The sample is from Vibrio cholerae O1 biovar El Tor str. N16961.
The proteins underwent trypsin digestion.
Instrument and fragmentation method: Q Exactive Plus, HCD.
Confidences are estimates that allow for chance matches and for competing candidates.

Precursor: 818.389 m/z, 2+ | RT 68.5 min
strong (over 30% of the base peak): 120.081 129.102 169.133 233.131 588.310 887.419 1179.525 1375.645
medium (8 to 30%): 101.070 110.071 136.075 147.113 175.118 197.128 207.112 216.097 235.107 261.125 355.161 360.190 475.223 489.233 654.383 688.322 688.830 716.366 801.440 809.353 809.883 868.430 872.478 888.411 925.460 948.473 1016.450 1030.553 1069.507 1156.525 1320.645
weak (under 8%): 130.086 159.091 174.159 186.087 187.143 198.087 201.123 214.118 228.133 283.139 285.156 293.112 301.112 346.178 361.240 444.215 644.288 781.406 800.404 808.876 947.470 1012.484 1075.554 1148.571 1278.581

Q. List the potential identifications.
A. M[Oxidation]IPVYEPSLDGNER
Reliability: confident

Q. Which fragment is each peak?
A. 136.075 (immonium Y), 175.118 (y1), 197.128 (b2-CH4SO), 233.131 (a2), 261.125 (b2), 301.112 (internal GNE), 360.190 (internal PVY), 444.215 (y8^2), 475.223 (y4), 489.233 (internal PVYE), 688.322 (y12^2), 688.830 (y12^2+i), 887.419 (y8), 1016.450 (y9), 1179.525 (y10), 1278.581 (y11), 1375.645 (y12)

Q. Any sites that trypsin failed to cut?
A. Missed sites: 0.